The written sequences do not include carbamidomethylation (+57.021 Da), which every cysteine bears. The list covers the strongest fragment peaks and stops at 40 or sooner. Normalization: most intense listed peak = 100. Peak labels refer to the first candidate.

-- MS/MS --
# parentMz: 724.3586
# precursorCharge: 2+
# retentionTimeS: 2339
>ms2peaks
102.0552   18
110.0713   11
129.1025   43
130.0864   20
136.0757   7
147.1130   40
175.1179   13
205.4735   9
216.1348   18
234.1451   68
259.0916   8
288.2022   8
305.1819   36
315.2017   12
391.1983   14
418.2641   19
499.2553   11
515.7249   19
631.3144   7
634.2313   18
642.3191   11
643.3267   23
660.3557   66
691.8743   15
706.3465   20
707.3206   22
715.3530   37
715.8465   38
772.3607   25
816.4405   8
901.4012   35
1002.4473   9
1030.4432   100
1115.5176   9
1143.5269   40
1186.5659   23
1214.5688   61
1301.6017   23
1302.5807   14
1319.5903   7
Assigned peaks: y1 at 147.1130 | y2 at 234.1451 | y3 at 305.1819 | y4 at 418.2641 | b7 at 772.3607 | b8 at 901.4012 | b9 at 1030.4432 | b9++ at 515.7249 | b10 at 1143.5269 | b11 at 1214.5688 | b12 at 1301.6017 | y1-H2O at 129.1025 | y1-NH3 at 130.0864 | y2-H2O at 216.1348 | a9 at 1002.4473 | a11 at 1186.5659 | prec-H2O++ at 715.3530 | prec-NH3++ at 715.8465 | internal EE at 259.0916 | E immonium at 102.0552
First choice: RNVESGEEELASK
Probability: 0.99
Modifications: none
Molecular formula: C58H98N18O25
Error: +5.2 ppm
Intensity explained: 69%
Bonds covered: 6 of 12
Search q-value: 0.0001
From protein: Serine/threonine-protein phosphatase PGAM5, mitochondrial (PGAM5, Q96HS1)
Protein positions: 76-88
Measured neutral mass: 1446.703 Da
Residues whose order the peaks leave open: R1-E7

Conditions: The sample derives from Homo sapiens. Experimental condition: material: anti-Flag immunoprecipitate from whole-cell lysate; extract: Flag affinity pull-down, SDS-PAGE gel bands. Digestion was done with trypsin. Instrument: Q Exactive HF, HCD.